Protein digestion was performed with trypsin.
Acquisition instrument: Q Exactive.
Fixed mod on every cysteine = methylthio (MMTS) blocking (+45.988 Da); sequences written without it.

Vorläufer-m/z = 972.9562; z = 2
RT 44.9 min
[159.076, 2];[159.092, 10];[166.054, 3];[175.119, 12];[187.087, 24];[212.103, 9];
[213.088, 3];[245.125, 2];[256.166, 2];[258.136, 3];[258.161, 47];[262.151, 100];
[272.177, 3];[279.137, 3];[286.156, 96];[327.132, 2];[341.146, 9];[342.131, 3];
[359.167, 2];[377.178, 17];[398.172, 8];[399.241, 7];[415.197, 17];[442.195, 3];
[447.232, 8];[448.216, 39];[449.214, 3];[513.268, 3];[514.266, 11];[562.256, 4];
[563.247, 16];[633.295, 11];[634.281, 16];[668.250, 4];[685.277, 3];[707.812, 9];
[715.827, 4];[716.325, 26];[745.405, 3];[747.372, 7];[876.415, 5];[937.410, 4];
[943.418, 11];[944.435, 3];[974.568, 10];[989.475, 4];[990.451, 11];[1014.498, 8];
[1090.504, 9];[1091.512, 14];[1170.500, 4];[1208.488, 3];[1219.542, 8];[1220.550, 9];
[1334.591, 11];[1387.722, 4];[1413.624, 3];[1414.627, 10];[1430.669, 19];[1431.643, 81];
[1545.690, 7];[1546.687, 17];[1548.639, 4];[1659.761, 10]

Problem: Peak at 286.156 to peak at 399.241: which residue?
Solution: The spacing of 113.085 matches leucine or isoleucine (L/I), whose residue mass is 113.084.

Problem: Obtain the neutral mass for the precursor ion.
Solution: Mass (neutral) 1943.898 Da, computed as (m/z − 1.00728) × 2.

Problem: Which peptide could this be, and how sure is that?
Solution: VWLDPNETNEIAN[+0.9840]AN[+0.9840]SR
Match confidence: very high

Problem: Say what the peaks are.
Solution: y2 = 262.151; b2 = 286.156; y13 = 1431.643; a2 = 258.161; y4 = 448.216; y13++ = 716.325; y3 = 377.178; y14 = 1546.687; WLD internal = 415.197; y5 = 563.247; y6 = 634.281; y10 = 1091.512; y1 = 175.119; y12 = 1334.591; b4 = 514.266; y9 = 990.451; y15 = 1659.761; y13-NH3 = 1414.627; W immonium = 159.092; y11 = 1220.550; PN internal = 212.103; y13-NH3++ = 707.812; PNE internal = 341.146; b3 = 399.241; y7 = 747.372; y8 = 876.415; y13-H2O = 1413.624; DP internal = 213.088; PNET internal = 442.195; y2-NH3 = 245.125; DPN internal = 327.132; y3-H2O = 359.167

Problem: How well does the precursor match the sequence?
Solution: Compared with the calculated m/z (972.9503), the error amounts to +6.0 ppm.

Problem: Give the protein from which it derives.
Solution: Large ribosomal subunit protein eL19 (Rpl19, P84099), residues 22 to 38.